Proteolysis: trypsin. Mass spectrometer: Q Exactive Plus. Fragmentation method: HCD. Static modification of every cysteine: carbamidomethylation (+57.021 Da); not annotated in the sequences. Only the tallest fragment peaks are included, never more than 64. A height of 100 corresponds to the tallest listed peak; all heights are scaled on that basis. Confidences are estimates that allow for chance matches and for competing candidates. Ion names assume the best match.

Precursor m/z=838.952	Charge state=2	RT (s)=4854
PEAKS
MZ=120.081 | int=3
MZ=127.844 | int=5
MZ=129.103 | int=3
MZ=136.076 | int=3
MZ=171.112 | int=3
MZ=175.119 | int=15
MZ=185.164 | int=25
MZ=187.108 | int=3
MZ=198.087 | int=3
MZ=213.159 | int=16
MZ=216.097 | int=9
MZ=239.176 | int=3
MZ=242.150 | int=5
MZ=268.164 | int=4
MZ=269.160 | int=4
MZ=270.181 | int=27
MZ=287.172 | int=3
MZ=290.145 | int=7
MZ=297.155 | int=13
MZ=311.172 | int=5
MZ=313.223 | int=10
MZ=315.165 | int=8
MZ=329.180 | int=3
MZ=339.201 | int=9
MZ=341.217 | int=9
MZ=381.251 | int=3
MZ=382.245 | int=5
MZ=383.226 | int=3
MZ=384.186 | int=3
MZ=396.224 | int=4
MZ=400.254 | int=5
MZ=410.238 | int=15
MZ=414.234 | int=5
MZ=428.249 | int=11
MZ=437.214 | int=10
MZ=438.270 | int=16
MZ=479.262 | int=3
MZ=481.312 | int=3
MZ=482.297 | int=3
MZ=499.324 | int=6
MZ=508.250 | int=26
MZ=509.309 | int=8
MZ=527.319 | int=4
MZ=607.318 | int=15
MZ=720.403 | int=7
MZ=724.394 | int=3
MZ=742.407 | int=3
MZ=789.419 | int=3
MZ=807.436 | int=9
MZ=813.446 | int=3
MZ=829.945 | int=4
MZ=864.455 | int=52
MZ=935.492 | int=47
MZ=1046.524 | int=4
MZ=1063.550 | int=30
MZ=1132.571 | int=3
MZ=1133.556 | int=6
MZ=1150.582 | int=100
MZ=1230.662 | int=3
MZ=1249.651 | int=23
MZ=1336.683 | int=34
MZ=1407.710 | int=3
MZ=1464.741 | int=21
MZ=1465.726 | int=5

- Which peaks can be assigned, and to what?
  * 175.119 = y1
* 290.145 = y2
* 437.214 = y3
* 508.250 = y4
* 607.318 = y5
* 720.403 = y6
* 807.436 = y7
* 864.455 = y8
* 935.492 = y9
* 1063.550 = y10
* 1150.582 = y11
* 1249.651 = y12
* 1336.683 = y13
* 1407.710 = y14
* 1464.741 = y15
* 789.419 = y16^2+
* 213.159 = b2
* 270.181 = b3
* 341.217 = b4
* 428.249 = b5
* 527.319 = b6
* 742.407 = b8
* 813.446 = b9
* 1046.524 = y10-NH3
* 1132.571 = y11-H2O
* 1133.556 = y11-NH3
* 410.238 = b5-H2O
* 509.309 = b6-H2O
* 724.394 = b8-H2O
* 185.164 = a2
* 313.223 = a4
* 400.254 = a5
* 499.324 = a6
* 829.945 = p-H2O^2+
* 171.112 = internal LG
* 187.108 = internal SV
* 198.087 = internal SQ-H2O
* 216.097 = internal SQ
* 242.150 = internal LGA
* 297.155 = internal VSQ-H2O
* 315.165 = internal VSQ
* 329.180 = internal LGAS
* 120.081 = immonium F

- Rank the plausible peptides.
  VLGASVSQAGSLVAFDR (near certain)

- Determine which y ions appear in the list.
  y1, y2, y3, y4, y5, y6, y7, y8, y9, y10, y11, y12, y13, y14, y15 and y16.

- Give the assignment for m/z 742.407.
  At m/z 742.407: b8, corresponding to the first 8 residues (VLGASVSQ), charge 1+.

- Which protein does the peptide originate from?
  Probable alanine--tRNA ligase, chloroplastic (AXG93_1864s1150, A0A176WPA5), residues 677 to 693; it is shared, with other genes numbering 1.